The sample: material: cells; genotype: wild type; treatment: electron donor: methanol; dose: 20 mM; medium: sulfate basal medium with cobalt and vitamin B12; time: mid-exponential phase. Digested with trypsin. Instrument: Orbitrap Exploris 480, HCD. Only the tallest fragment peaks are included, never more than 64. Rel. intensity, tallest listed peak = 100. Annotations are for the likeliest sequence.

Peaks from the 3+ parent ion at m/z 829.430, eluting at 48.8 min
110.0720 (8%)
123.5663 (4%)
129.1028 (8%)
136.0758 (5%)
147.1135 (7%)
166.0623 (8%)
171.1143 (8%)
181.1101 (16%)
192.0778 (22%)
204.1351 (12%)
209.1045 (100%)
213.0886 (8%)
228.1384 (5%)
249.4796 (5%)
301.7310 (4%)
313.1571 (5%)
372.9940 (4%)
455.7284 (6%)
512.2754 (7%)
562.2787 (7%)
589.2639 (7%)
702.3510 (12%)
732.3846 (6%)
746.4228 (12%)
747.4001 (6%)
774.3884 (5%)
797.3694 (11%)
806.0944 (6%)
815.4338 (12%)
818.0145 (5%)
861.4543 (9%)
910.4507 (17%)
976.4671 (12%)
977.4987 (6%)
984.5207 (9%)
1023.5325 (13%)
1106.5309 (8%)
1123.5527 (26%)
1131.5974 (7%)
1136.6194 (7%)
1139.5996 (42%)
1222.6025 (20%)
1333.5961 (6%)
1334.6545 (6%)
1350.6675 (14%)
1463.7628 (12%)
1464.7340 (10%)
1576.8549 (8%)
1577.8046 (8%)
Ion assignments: {"y1": 147.11, "y2": 204.14, "y7": 746.42, "y8": 861.45, "y9": 976.47, "y10": 1123.55, "y10²⁺": 562.28, "y11": 1222.60, "y12": 1350.67, "y13": 1463.76, "y13²⁺": 732.38, "y14": 1576.85, "y20²⁺": 1139.60, "b2": 209.10, "b7": 797.37, "b8": 910.45, "b8²⁺": 455.73, "b9": 1023.53, "b9²⁺": 512.28, "b10": 1136.62, "b17²⁺": 977.50, "y1-H2O": 129.10, "y10-NH3": 1106.53, "b13-NH3²⁺": 747.40, "a2": 181.11, "int PD": 213.09, "int NI": 228.14, "int PDVYN": 589.26, "int PDVYNI": 702.35, "immonium H": 110.07, "immonium Y": 136.08}
Putative IDs:
1. AHPDVYNILLQVFDDGRLTDGK, 99%
Chemical formula: C111H172N30O35
Explained intensity: 76%
Bond coverage: 13 of 21
Protein match: Clp protease ClpC (C3Y92_06035, A0A4P6HI48)
Precursor neutral mass: 2485.268 Da
Stretches of unproven order: A1-H2, P3-N7, G16-R17, L18-D20